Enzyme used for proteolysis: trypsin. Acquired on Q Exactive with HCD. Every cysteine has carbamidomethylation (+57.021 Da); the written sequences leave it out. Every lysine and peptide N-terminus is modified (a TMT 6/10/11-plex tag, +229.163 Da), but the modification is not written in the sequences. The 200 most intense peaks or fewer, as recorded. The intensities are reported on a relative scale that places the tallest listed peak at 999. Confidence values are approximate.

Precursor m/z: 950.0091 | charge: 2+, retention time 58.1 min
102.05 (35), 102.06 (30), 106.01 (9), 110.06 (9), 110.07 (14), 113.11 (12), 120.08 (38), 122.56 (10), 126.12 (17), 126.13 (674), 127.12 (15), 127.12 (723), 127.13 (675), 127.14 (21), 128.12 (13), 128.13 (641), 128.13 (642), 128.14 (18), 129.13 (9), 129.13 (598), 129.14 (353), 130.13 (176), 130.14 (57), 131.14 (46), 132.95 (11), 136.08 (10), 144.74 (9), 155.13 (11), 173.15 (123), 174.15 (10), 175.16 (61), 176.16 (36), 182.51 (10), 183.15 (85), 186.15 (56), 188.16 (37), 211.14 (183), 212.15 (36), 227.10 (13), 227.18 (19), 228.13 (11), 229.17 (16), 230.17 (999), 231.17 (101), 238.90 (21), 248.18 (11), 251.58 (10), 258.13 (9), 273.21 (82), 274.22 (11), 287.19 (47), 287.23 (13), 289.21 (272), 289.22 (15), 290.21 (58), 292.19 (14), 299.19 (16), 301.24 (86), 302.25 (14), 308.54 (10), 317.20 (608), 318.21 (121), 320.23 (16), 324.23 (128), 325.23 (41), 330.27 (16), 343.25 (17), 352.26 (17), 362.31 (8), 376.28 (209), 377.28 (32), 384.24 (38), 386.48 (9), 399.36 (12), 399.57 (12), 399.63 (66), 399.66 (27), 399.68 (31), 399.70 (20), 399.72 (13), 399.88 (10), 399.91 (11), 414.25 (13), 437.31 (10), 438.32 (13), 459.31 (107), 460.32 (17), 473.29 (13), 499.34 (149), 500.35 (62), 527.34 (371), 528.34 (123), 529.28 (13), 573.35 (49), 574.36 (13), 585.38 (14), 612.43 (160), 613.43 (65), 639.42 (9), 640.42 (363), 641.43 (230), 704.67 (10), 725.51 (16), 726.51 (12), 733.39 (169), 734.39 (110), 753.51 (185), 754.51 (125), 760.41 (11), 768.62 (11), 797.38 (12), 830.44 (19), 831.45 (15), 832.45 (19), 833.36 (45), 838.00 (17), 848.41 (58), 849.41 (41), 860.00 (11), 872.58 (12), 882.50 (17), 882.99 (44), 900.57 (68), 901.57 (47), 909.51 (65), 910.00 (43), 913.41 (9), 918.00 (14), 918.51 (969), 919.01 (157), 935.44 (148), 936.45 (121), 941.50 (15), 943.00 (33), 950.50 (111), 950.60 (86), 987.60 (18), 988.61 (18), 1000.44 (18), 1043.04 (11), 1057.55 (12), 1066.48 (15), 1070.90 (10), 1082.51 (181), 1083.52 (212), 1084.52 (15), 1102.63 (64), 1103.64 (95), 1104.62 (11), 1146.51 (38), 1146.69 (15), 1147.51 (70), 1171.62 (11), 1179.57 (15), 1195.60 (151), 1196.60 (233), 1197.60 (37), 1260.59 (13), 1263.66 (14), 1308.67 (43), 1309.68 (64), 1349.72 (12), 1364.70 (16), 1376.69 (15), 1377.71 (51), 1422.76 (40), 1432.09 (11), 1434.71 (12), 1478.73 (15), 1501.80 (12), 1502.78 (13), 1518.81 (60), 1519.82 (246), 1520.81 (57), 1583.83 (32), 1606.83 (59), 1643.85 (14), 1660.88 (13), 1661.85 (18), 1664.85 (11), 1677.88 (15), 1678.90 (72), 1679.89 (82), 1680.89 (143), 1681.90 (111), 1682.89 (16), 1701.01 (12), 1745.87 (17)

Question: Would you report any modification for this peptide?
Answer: Yes, this peptide has oxidation on M11.

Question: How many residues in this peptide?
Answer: Peptide length = 12 residues.

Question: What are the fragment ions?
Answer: 376.28 is y1+ +K | 797.38 is y4+ +CNM[Oxidation] | 1146.51 is y7+ +FSD | 317.20 is b1+ +S | 414.25 is b2+ +P | 527.34 is b3+ +L | 640.42 is b4+ +I | 753.51 is b5+ +I | 900.57 is b6+ +F | 987.60 is b7+ +S | 1102.63 is b8+ +D | 459.31 is y2-CH4SO+ | 573.35 is y3-CH4SO+ | 733.39 is y4-CH4SO+ | 848.41 is y5-CH4SO+ | 935.44 is y6-CH4SO+ | 1082.51 is y7-CH4SO+ | 1195.60 is y8-CH4SO+ | 289.21 is a1+ | 499.34 is a3+ | 612.43 is a4+ | 725.51 is a5+ | 872.58 is a6+ | 918.00 is precursor-CH4SO++ | 941.50 is precursor-NH3++ | 324.23 is internal-PLI | 437.31 is internal-PLII | 120.08 is F immonium | 230.17 is cleaved tag | 126.12 is reporter ion | 126.13 is reporter ion | 127.12 is reporter ion | 127.12 is reporter ion | 127.13 is reporter ion | 127.14 is reporter ion | 128.12 is reporter ion | 128.13 is reporter ion | 128.13 is reporter ion | 128.14 is reporter ion | 129.13 is reporter ion | 129.13 is reporter ion | 129.14 is reporter ion | 130.13 is reporter ion | 130.14 is reporter ion | 131.14 is reporter ion | 231.17 is cleaved tag isotope | 290.21 is a1+ isotope | 318.21 is b1+ isotope | 325.23 is internal-PLI isotope | 377.28 is y1+ isotope | 460.32 is y2-CH4SO+ isotope | 500.35 is a3+ isotope | 528.34 is b3+ isotope | 574.36 is y3-CH4SO+ isotope | 613.43 is a4+ isotope | 641.43 is b4+ isotope | 726.51 is a5+ isotope | 734.39 is y4-CH4SO+ isotope | 754.51 is b5+ isotope | 849.41 is y5-CH4SO+ isotope | 901.57 is b6+ isotope | 936.45 is y6-CH4SO+ isotope | 988.61 is b7+ isotope | 1083.52 is y7-CH4SO+ isotope | 1084.52 is y7-CH4SO+ 2nd isotope

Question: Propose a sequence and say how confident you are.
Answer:
  SPLIIFSDCNM[Oxidation]K - 99%